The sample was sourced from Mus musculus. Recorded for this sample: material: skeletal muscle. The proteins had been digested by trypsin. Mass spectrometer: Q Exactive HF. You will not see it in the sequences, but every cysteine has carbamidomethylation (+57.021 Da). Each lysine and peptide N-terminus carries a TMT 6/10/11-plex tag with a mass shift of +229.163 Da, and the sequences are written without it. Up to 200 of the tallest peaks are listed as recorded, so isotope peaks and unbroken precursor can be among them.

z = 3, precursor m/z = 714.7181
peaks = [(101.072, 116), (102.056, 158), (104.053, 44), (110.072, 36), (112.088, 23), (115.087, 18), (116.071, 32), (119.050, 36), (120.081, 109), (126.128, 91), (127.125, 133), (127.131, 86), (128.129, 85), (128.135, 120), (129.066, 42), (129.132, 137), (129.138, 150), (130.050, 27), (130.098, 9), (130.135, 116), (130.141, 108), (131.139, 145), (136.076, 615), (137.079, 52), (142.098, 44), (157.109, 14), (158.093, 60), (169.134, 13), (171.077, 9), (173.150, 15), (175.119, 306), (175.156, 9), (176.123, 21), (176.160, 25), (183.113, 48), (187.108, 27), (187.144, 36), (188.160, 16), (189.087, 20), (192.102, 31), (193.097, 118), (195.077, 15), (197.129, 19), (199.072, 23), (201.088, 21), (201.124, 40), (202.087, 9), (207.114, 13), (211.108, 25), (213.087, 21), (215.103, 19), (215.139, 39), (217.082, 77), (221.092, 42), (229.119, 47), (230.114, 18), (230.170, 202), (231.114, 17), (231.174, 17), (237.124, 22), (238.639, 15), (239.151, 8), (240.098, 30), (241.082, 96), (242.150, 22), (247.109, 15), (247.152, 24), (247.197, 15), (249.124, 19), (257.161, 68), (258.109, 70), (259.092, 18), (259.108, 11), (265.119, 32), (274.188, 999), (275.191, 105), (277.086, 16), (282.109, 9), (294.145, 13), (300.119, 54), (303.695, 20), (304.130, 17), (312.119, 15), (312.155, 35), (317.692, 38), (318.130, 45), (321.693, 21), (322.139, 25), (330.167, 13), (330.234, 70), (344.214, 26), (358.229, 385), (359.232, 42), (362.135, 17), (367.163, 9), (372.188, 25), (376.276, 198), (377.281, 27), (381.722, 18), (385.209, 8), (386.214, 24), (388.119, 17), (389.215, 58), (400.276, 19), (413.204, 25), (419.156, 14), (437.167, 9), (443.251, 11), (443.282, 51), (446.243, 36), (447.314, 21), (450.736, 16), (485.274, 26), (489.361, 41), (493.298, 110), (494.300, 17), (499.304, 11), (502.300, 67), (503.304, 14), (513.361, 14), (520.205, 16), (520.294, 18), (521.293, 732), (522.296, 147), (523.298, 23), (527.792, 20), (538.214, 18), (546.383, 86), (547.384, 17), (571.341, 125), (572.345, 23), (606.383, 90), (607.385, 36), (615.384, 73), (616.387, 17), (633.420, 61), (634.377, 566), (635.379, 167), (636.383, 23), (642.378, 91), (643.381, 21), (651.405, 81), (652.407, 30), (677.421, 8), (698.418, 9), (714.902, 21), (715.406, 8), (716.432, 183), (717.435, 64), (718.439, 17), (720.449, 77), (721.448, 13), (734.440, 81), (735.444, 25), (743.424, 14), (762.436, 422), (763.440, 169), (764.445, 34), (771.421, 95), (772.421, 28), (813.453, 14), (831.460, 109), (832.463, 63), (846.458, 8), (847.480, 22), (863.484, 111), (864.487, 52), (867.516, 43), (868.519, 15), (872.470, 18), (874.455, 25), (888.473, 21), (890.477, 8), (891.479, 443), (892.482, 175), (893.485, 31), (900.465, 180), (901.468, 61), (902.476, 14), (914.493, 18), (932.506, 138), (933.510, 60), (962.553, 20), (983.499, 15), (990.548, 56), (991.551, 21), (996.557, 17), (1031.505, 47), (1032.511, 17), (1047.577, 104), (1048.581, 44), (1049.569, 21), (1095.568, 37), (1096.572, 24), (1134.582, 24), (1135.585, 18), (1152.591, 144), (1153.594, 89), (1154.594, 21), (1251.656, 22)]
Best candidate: QYLQEVGYTDTILDVR
Posterior probability: 99%
Theoretical neutral mass: 2141.1207 Da | Explained intensity: 78% | Cleavages seen: 15 of 15 | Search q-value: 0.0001 | Measured neutral mass: 2141.132 Da
Explained peaks:
- Imm-Q, 101.072
- Imm-E, 102.056
- Imm-R-NH3, 112.088
- tag reporter, 126.128
- tag reporter, 127.125
- tag reporter, 127.131
- tag reporter, 128.129
- tag reporter, 128.135
- tag reporter, 129.132
- tag reporter, 129.138
- tag reporter, 130.135
- tag reporter, 130.141
- tag reporter, 131.139
- Imm-Y, 136.076
- Imm-Y isotope, 137.079
- y1-H2O+, 157.109
- y1-NH3+, 158.093
- y1+, 175.119
- y1+ isotope, 176.123
- int. DV-CO, 187.108
- int. TI-CO, 187.144
- int. TD-CO, 189.087
- int. GY-CO, 193.097
- int. TI-H2O, 197.129
- int. TD-H2O, 199.072
- int. EV-CO, 201.124
- int. EV-H2O, 211.108
- int. DV, 215.103
- int. TI, 215.139
- int. TD, 217.082
- int. GY, 221.092
- int. EV, 229.119
- int. QE-CO, 230.114
- whole tag, 230.170
- whole tag isotope, 231.174
- int. YT-CO, 237.124
- int. QE-H2O, 240.098
- int. LQ, 242.150
- int. YT-H2O, 247.109
- y2-NH3+, 257.161
- int. QE, 258.109
- int. YT, 265.119
- y2+, 274.188
- y2+ isotope, 275.191
- int. TDT-H2O, 300.119
- int. GYT-H2O, 304.130
- int. DTI-H2O, 312.155
- int. TDT, 318.130
- int. GYT, 322.139
- int. DTI, 330.167
- a1+, 330.234
- b1+, 358.229
- b1+ isotope, 359.232
- y3-NH3+, 372.188
- y3+, 389.215
- int. GYTD, 437.167
- int. DTIL, 443.251
- y4-NH3+, 485.274
- a2+, 493.298
- a2+ isotope, 494.300
- y4+, 502.300
- y4+ isotope, 503.304
- b2+, 521.293
- b2+ isotope, 522.296
- b2+ 2nd isotope, 523.298
- a3+, 606.383
- a3+ isotope, 607.385
- y5+, 615.384
- y5+ isotope, 616.387
- b3+, 634.377
- b3+ isotope, 635.379
- b3+ 2nd isotope, 636.383
- y6-H2O+, 698.418
- y6+, 716.432
- y6+ isotope, 717.435
- y6+ 2nd isotope, 718.439
- a4+, 734.440
- a4+ isotope, 735.444
- b4+, 762.436
- b4+ isotope, 763.440
- b4+ 2nd isotope, 764.445
- y7-H2O+, 813.453
- y7+, 831.460
- y7+ isotope, 832.463
- a5+, 863.484
- a5+ isotope, 864.487
- b5-NH3+, 874.455
- b5+, 891.479
- b5+ isotope, 892.482
- b5+ 2nd isotope, 893.485
- y8-H2O+, 914.493
- y8+, 932.506
- y8+ isotope, 933.510
- a6+, 962.553
- b6+, 990.548
- b6+ isotope, 991.551
- b7+, 1047.577
- b7+ isotope, 1048.581
- y9+, 1095.568
- y9+ isotope, 1096.572
- y10-H2O+, 1134.582
- y10-H2O+ isotope, 1135.585
- y10+, 1152.591
- y10+ isotope, 1153.594
- y10+ 2nd isotope, 1154.594
- y11+, 1251.656